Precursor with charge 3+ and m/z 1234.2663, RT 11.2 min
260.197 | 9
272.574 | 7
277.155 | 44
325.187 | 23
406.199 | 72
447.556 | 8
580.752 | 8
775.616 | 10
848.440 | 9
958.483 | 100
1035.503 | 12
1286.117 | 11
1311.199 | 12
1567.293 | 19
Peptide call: YLEYPQVAAYLGQDGTNAVEFYLHPNGDISDLK
Confidence: low, 60%
Alternative assignments: none in contention
Annotation: 260.197 y2, 277.155 b2, 325.187 int(PQV), 406.199 b3, 958.483 y9, 1035.503 b9

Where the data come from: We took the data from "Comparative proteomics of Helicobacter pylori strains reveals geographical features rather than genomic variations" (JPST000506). Sample conditions: organism: Helicobacter pylori. Digestion was done with trypsin.